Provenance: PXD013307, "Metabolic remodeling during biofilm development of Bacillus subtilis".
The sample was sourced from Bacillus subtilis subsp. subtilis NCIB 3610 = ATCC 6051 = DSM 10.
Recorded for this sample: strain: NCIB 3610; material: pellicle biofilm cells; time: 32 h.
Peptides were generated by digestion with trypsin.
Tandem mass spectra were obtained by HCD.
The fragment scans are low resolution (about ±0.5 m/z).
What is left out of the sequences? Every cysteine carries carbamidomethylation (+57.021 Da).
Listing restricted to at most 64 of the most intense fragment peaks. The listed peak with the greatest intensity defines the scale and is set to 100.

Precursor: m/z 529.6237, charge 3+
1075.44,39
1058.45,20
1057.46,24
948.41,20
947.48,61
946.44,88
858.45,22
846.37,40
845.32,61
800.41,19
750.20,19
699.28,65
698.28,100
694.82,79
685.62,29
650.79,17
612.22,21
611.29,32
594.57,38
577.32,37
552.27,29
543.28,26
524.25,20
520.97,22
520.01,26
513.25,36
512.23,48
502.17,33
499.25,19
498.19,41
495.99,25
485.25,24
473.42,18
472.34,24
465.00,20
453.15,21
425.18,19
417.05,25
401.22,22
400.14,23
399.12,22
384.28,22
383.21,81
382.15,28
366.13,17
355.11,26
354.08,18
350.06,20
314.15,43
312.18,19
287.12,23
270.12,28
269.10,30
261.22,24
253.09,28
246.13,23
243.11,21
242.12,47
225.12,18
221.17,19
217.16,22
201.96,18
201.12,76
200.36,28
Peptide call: AQSLLQTFSLDHVK (firm)
Molecular formula: C71H115N19O22
Calculated monoisotopic mass: 1585.8464 Da
Intensity explained: 42%
Protein match: Uncharacterized ABC transporter ATP-binding protein YthP (ythP, O34977)
Position in protein: 106-119
Taxon: Bacillus subtilis
Residues the ladder does not order: A1-Q2, L5-Q6, V13-K14
Fragment ions:
246.13	y2
269.10	b3-18
287.12	b3
366.13	y3-17
382.15	b4-18
383.21	y3
384.28	y3 iso1
400.14	b4
485.25	a5
498.19	y4
594.57	y10(2+)
611.29	y5
650.79	y11(2+)
694.82	y12(2+)
698.28	y6
845.32	y7
846.37	y7 iso1
946.44	y8
947.48	y8 iso1
1057.46	y9-17
1058.45	y9-17 iso1